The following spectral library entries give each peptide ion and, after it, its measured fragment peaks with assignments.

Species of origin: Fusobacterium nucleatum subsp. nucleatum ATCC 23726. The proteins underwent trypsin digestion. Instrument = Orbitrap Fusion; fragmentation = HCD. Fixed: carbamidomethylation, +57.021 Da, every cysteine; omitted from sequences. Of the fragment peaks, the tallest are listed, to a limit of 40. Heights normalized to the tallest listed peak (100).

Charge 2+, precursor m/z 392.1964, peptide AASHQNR
110.071, 24 immonium H
112.087, 4 immonium R-NH3
115.086, 32 a2
129.102, 6
143.081, 21 b2
149.023, 100
158.091, 4 y1-NH3
167.034, 9
173.426, 6
173.463, 5
175.119, 19 y1
179.092, 4
197.104, 8 SH-CO internal
207.087, 4 SH-H2O internal
208.071, 5
225.098, 23 SH internal
260.123, 10
266.125, 6 HQ internal
269.128, 4 y4-NH3^2+
272.135, 5 y2-NH3
277.644, 51 y4^2+
289.162, 11 y2
297.642, 5
312.155, 7 y5-H2O^2+
321.160, 20 y5^2+
339.176, 5
347.675, 4 y6-H2O^2+
353.157, 4 SHQ internal
356.676, 6 y6^2+
382.185, 5
383.175, 5
399.209, 7 y3-H2O
400.195, 10 y3-NH3
417.221, 53 y3
537.258, 4 y4-NH3
554.279, 23 y4
623.299, 4 y5-H2O
624.286, 5 y5-NH3
641.311, 32 y5
712.356, 5 y6
Confidence in the match: very high

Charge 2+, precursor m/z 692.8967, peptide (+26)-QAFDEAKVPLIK
127.086, 20 a1
129.102, 39 y1-H2O
130.086, 19 y1-NH3
147.113, 41 y1
155.082, 10 b1
173.451, 21
181.097, 11
183.150, 8 PL-CO internal
198.124, 55 a2
209.092, 14 b2-NH3
211.144, 22 PL internal
226.119, 62 b2
245.077, 9 DE internal
260.198, 33 y2
263.103, 8 FD internal
316.115, 9 DEA internal
324.229, 14 PLI internal
345.193, 11 a3
367.162, 8
373.190, 9 b3
445.173, 15
463.185, 8 AFDE internal
470.335, 100 y4
480.245, 8
498.258, 9
569.403, 17 y5
617.262, 11 b5
684.383, 21 precursor-NH3^2+
688.308, 10
690.351, 15
759.436, 11
768.535, 12 y7
799.363, 13 b7-NH3
888.480, 11
897.523, 11
898.441, 32 b8-NH3
915.459, 17 b8
1012.595, 18 y9
1108.563, 7 b10-NH3
1159.671, 16 y10
Confidence in the match: high

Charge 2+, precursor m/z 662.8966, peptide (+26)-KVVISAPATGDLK
127.123, 61 a1
129.102, 19 y1-H2O
130.087, 10 y1-NH3
147.113, 23 y1
155.118, 100 b1
173.445, 21
185.093, 9
185.166, 13 VI-CO internal
209.166, 15
213.161, 11 VI internal
226.192, 18 a2
236.178, 9 b2-H2O
237.162, 9 b2-NH3
254.188, 28 b2
260.199, 35 y2
274.106, 8 TGD internal
325.261, 16 a3
335.247, 14 b3-H2O
336.233, 11 b3-NH3
353.256, 31 b3
400.257, 10
432.248, 15 y4
438.347, 15 a4
442.197, 34 PATGD internal
466.342, 18 b4
533.297, 21 y5
589.378, 8
607.395, 8
624.414, 19 b6
654.387, 29 precursor-NH3^2+
683.378, 10 y7-H2O
701.387, 85 y7
712.451, 17
713.429, 9
772.422, 26 y8
859.459, 60 y9
972.543, 43 y10
1065.592, 8 b11
1071.609, 71 y11
1170.674, 11 y12
Confidence in the match: high

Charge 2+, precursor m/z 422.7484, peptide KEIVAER
101.107, 8 a1
120.081, 10
129.102, 100
130.050, 6
130.086, 6
136.076, 29
147.077, 15
147.113, 16
155.118, 8
158.093, 7 y1-NH3
173.129, 13
173.448, 12
175.119, 40 y1
183.114, 5
213.124, 6
215.140, 8
240.135, 15 b2-H2O
241.122, 8 b2-NH3
243.135, 9
249.161, 23
255.146, 21
258.146, 6 b2
269.126, 6
272.172, 11
287.136, 7 y2-NH3
340.165, 5
358.176, 13 y3-NH3
369.189, 9
375.201, 20 y3
386.214, 8
474.268, 33 y4
499.300, 13
587.353, 62 y5
646.369, 43
698.385, 8 y6-H2O
716.397, 59 y6
717.404, 86
719.402, 7
726.379, 5
727.390, 8
Confidence in the match: very high